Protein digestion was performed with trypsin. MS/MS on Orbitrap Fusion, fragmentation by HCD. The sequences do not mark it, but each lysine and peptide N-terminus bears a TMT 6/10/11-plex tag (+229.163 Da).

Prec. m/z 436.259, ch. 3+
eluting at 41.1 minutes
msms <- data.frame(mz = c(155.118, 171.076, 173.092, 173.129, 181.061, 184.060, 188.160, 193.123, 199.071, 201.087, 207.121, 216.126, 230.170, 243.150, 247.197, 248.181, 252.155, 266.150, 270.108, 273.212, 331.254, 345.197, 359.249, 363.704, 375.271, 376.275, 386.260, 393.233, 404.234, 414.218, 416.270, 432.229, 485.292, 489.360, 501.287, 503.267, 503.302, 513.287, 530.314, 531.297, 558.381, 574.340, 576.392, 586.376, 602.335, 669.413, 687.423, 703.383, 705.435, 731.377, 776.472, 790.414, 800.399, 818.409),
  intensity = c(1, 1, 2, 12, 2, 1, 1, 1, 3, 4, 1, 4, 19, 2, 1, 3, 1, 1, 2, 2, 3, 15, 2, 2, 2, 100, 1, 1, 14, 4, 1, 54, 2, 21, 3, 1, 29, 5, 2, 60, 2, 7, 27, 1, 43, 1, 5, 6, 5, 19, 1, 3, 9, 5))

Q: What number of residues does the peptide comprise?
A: It contains 8 residues.

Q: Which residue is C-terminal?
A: Lysine, written K.

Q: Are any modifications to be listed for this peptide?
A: Modifications to report: none.

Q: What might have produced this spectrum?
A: DSVAESIK
Confidence: confident
Competing matches: none close

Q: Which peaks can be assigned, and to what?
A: AE-28 internal (173.092); AE internal (201.087); whole tag (230.170); b1 (345.197); y1-17 (359.249); y1 (376.275); a2 (404.234); b2-18 (414.218); b2 (432.229); y2 (489.360); a3 (503.302); b3-18 (513.287); b3 (531.297); y3-18 (558.381); a4 (574.340); y3 (576.392); b4 (602.335); y4-18 (687.423); a5 (703.383); y4 (705.435); b5 (731.377); y5 (776.472); a6 (790.414); b6-18 (800.399); b6 (818.409)

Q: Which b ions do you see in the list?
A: b1, b2, b3, b4, b5 and b6.

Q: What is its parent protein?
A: Microtubule-associated protein futsch (futsch, Q9W596), residues 3193 to 3200.

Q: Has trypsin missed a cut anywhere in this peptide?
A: Count: 0.